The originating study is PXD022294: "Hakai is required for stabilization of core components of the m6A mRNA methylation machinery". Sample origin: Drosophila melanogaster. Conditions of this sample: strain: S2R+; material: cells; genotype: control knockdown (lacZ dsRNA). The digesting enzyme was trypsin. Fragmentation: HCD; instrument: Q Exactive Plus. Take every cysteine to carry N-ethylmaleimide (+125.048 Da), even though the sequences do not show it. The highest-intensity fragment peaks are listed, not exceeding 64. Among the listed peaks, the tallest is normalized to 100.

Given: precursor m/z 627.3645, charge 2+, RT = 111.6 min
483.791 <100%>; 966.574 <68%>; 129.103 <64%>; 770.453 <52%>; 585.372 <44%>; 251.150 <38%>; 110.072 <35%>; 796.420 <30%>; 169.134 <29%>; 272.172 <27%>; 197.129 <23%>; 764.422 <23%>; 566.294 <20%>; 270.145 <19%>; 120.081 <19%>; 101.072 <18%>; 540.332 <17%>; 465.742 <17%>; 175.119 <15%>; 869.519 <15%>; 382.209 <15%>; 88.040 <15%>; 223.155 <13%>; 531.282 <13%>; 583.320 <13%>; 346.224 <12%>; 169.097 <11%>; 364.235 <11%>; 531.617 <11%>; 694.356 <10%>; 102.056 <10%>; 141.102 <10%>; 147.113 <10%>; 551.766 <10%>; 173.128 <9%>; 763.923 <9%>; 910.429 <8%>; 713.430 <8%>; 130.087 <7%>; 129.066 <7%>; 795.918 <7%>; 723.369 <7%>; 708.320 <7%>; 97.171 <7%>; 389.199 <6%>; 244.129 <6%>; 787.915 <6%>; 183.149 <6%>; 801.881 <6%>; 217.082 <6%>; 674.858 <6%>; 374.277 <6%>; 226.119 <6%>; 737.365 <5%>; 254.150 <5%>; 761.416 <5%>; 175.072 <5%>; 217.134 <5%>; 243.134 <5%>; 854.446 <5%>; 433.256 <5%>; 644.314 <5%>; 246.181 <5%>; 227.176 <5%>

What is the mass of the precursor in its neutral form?
1252.714 Da, i.e. (m/z − 1.00728) × 2.

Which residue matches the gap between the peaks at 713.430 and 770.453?
The separation is 57.023, consistent with glycine (G) at residue mass 57.021.

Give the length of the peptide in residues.
A total of 12 residues.

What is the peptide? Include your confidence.
SSLPVGQPVLTR - firm

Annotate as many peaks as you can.
175.119 -> y1, 585.372 -> y5, 713.430 -> y6, 770.453 -> y7, 869.519 -> y8, 966.574 -> y9, 483.791 -> y9²⁺, 540.332 -> y10²⁺, 175.072 -> b2, 270.145 -> b3-H2O, 254.150 -> internal-PVG, 382.209 -> internal-PVGQ, 101.072 -> imm(Q)
Probably mixed in: HLLSDQTDPFNREPLTM[Oxidation]DKVK, charge 4, m/z 625.82; its peaks: 147.113 -> y1, 246.181 -> y2, 251.150 -> b2, 364.235 -> b3, 374.277 -> y3, 566.294 -> b5, 694.356 -> b6, 910.429 -> b8